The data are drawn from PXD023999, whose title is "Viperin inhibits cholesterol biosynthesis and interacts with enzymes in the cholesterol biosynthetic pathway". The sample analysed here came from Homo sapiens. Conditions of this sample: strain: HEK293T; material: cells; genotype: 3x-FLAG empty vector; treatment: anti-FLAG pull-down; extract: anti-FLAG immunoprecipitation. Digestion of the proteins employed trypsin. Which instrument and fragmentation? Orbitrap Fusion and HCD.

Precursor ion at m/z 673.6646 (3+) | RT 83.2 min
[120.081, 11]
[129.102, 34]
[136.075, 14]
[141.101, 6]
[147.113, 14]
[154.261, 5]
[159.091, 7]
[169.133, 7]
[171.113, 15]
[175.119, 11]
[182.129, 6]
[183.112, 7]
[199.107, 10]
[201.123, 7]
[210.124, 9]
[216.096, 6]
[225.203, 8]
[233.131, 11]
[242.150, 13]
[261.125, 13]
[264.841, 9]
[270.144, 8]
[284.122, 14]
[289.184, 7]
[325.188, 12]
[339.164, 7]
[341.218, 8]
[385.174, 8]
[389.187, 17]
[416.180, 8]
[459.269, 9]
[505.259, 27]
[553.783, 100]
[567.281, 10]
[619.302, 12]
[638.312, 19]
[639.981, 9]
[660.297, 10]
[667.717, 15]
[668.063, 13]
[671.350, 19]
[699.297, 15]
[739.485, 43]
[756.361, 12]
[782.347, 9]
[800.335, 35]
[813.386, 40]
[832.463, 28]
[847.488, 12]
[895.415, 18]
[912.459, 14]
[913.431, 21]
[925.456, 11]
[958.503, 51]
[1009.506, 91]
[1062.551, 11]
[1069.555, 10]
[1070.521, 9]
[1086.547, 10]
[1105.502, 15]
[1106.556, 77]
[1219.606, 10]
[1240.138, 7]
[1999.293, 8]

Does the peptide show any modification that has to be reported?
No.

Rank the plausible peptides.
  TPADGGSVDLPPVGHDELSR, probability 0.99

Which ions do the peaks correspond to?
171.113 → a2
175.119 → y1
183.112 → LS-H2O internal
199.107 → b2
201.123 → LS internal
242.150 → a3
270.144 → b3
284.122 → PAD internal
385.174 → b4
505.259 → y9(2+)
553.783 → y10(2+)
619.302 → y5
639.981 → y19(3+)
756.361 → y6
800.335 → b9
813.386 → y7
895.415 → b10-H2O
912.459 → y8
913.431 → b10
1009.506 → y9
1106.556 → y10